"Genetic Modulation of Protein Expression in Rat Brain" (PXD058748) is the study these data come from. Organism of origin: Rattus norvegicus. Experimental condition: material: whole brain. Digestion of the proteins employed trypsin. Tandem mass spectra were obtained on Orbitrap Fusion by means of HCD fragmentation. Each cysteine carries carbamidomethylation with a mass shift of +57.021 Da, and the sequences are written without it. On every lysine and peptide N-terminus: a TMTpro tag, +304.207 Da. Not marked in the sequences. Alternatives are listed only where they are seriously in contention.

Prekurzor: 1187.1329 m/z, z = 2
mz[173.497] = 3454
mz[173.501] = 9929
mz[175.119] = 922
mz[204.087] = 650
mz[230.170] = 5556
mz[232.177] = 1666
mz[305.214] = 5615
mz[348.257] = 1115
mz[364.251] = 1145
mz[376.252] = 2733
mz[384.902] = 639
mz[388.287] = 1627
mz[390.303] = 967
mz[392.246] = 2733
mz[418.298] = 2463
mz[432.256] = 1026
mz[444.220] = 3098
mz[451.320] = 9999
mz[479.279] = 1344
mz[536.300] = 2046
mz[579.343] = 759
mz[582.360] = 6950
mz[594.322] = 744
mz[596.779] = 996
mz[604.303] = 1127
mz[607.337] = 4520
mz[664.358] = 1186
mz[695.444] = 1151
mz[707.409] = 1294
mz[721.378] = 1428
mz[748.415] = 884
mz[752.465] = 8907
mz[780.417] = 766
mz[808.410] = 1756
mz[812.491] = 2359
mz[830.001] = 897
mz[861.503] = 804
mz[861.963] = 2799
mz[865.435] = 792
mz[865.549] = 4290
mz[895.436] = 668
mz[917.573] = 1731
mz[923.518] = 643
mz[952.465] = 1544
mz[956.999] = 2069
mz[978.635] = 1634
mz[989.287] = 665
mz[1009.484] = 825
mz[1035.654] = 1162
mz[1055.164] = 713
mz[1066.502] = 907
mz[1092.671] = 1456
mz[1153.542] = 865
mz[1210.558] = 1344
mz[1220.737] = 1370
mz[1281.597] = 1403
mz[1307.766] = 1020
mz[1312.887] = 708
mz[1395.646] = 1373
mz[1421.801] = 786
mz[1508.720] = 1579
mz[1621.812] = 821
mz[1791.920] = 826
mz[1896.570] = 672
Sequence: SSGAGGSGSGGSGAGGLIGLMK - secure, 99%
Modifications: only the fixed ones | Explained intensity: 57% | Bond coverage: 21 of 21 | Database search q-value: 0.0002 | Neutral mass: 2372.251 Da
Ions assigned: 451.320 [y1] | 582.360 [y2] | 695.444 [y3] | 752.465 [y4] | 865.549 [y5] | 978.635 [y6] | 1035.654 [y7] | 1092.671 [y8] | 1220.737 [y10] | 1307.766 [y11] | 1421.801 [y13] | 392.246 [b1] | 479.279 [b2] | 536.300 [b3] | 607.337 [b4] | 664.358 [b5] | 721.378 [b6] | 808.410 [b7] | 865.435 [b8] | 952.465 [b9] | 1009.484 [b10] | 1066.502 [b11] | 1153.542 [b12] | 1210.558 [b13] | 1281.597 [b14] | 1395.646 [b16] | 1508.720 [b17] | 1621.812 [b18] | 1791.920 [b20] | 364.251 [a1] | 579.343 [a4] | 780.417 [a7] | 305.214 [intact tag]